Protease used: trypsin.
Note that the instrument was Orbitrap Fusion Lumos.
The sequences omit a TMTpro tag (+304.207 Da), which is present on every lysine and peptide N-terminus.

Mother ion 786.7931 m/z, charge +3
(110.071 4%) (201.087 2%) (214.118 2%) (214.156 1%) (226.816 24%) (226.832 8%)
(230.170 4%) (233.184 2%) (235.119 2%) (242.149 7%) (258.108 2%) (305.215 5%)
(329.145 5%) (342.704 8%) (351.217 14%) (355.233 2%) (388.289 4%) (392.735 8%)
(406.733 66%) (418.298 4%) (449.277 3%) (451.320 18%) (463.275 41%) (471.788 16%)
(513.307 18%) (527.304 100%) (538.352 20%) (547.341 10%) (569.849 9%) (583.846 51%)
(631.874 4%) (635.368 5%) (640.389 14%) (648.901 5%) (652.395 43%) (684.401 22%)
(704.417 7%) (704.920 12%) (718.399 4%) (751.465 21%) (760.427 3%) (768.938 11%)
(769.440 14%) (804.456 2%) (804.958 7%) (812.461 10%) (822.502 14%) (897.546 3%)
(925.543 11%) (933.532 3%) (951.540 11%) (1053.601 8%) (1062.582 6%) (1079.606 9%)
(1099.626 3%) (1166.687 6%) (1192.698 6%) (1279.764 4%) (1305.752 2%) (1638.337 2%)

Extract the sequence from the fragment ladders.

The precursor appears at m/z 786.7931 with charge 3+; its neutral mass is 2357.357 Da.

In the y series, reading runs from the C-terminus and begins at water plus a proton (19.018):
y1 451.320: +432.302 = K(+304.21)
y2 538.352: +87.032 = S
y3 652.395: +114.043 = N
y4 751.465: +99.070 = V
y5 822.502: +71.037 = A
y6 951.540: +129.038 = E
y7 1079.606: +128.066 = Q
Delta (MH+ - last y): 1278.76 = a gap that this step does not resolve

From the N-terminus, the b series, with one proton (1.007) as its origin:
b1 418.298: +417.291 = L/I with the terminal +304.21
b2 547.341: +129.043 = E
b3 684.401: +137.060 = H
b4 812.461: +128.060 = Q
b5 925.543: +113.082 = L/I
b6 1053.601: +128.058 = Q
b7 1166.687: +113.086 = L/I
b8 1279.764: +113.077 = L/I

Peptide match LEHQLQLLQEAVNSK; calc. mass 2357.356 Da. Caveat: nothing in these steps tells L from I.

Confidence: near certain, 99%
Fragment matches: 451.320 [y1], 538.352 [y2], 652.395 [y3], 751.465 [y4], 822.502 [y5], 951.540 [y6], 1079.606 [y7], 418.298 [b1], 547.341 [b2], 684.401 [b3], 342.704 [b3++], 812.461 [b4], 406.733 [b4++], 925.543 [b5], 463.275 [b5++], 1053.601 [b6], 527.304 [b6++], 1166.687 [b7], 583.846 [b7++], 1279.764 [b8], 640.389 [b8++], 704.417 [b9++], 768.938 [b10++], 804.456 [b11++], 635.368 [y3-NH3], 933.532 [y6-H2O], 1062.582 [y7-NH3], 631.874 [b8-NH3++], 760.427 [b10-NH3++], 897.546 [a5], 201.087 [int(EA)], 214.118 [int(VN)], 214.156 [int(QL-CO)], 242.149 [int(QL)], 258.108 [int(QE)], 329.145 [int(QEA)], 355.233 [int(LQL)], 110.071 [imm H], 305.215 [tag ion], 769.440 [b10++ iso1]